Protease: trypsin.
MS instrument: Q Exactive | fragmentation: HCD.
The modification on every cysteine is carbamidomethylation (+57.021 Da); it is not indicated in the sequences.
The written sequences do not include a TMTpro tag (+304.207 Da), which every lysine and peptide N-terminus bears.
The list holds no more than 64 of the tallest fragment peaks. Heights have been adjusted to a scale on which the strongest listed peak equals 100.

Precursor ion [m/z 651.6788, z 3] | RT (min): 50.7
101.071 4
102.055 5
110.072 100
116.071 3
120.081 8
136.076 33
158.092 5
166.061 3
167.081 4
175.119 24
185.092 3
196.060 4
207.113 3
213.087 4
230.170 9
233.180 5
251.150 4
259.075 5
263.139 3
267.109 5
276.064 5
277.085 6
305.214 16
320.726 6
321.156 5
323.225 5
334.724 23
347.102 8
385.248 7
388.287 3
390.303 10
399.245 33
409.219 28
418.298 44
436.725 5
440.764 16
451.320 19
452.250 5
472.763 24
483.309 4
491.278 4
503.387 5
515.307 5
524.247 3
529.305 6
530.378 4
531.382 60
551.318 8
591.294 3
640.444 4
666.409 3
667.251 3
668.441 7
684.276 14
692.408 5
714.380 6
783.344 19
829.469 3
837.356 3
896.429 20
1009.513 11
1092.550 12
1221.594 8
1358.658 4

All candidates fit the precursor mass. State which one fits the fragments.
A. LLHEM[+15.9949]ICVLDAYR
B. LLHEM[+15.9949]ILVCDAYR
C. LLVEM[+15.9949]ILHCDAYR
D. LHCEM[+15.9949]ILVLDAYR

B

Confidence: 0.99
Annotated peaks: imm. E 102.055, imm. H 110.072, imm. Y 136.076, y1-NH3+ 158.092, y1+ 175.119, internal LH 251.150, internal EM[+15.9949]-H2O 259.075, internal HE 267.109, internal CD 276.064, internal EM[+15.9949] 277.085, whole tag 305.214, y2-NH3+ 321.156, b3++ 334.724, internal CDA 347.102, a1+ 390.303, b4++ 399.245, y3+ 409.219, b1+ 418.298, b5++ 472.763, a2+ 503.387, y4+ 524.247, b6++ 529.305, b2+ 531.382, a3+ 640.444, y5-NH3+ 667.251, b3+ 668.441, y5+ 684.276, y6+ 783.344, y7+ 896.429, y8+ 1009.513, y9-CH4SO+ 1092.550, y10-CH4SO+ 1221.594, y11-CH4SO+ 1358.658